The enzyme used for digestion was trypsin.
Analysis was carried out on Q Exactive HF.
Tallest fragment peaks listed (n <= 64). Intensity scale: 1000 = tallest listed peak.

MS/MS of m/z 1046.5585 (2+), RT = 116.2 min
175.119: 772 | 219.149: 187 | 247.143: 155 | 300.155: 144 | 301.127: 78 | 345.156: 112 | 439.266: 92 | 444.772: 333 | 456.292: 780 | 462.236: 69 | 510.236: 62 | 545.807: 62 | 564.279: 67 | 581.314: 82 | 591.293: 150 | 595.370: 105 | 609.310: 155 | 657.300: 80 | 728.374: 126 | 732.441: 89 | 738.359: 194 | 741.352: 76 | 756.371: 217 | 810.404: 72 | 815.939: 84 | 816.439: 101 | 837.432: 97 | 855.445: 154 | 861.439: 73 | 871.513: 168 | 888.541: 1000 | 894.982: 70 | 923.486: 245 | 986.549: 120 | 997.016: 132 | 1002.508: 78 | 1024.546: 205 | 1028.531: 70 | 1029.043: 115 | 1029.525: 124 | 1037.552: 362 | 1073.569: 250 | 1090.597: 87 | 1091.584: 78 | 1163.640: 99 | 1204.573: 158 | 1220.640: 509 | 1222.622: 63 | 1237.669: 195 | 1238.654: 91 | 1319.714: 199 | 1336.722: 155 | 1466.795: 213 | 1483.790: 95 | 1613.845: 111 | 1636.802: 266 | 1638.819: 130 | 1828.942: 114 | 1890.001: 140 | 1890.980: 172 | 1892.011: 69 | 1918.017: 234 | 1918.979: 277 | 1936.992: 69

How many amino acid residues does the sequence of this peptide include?
It has 18 residues.

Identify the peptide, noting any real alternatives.
VFGGTFFVFSDYLRPAIR
Confidence in the match: confident

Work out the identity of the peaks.
| m/z | ion |
|---|---|
| 888.541 | y7+ |
| 456.292 | y4+ |
| 175.119 | y1+ |
| 1220.640 | y10-NH3+ |
| 1037.552 | precursor-H2O++ |
| 1636.802 | b14+ |
| 1073.569 | y9-NH3+ |
| 923.486 | y16++ |
| 756.371 | b7+ |
| 1466.795 | y12-NH3+ |
| 1319.714 | y11-NH3+ |
| 1237.669 | y10+ |
| 738.359 | b7-H2O+ |
| 219.149 | a2+ |
| 871.513 | y7-NH3+ |
| 1204.573 | b11+ |
| 609.310 | b6+ |
| 1336.722 | y11+ |
| 247.143 | b2+ |
| 855.445 | b8+ |
| 591.293 | b6-H2O+ |
| 997.016 | y17++ |
| 728.374 | a7+ |
| 986.549 | y8-NH3+ |
| 1828.942 | y16-NH3+ |
| 1613.845 | y13-NH3+ |
| 595.370 | y5-NH3+ |
| 816.439 | y13++ isotope |
| 837.432 | b8-H2O+ |
| 1483.790 | y12+ |
| 439.266 | y4-NH3+ |
| 1090.597 | y9+ |
| 815.939 | y13++ |
| 1002.508 | b9+ |
| 810.404 | b14-NH3++ |
| 894.982 | y15++ |
| 462.236 | b5+ |
| 545.807 | y9++ |

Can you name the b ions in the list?
b2, b5, b6, b7, b8, b9, b11 and b14.

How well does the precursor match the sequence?
m/z calculated: 1046.5544. Resulting error: +3.9 ppm.

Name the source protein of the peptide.
Transketolase (BATR1942_06975, A0ABM5LWU4), residues 429 to 446.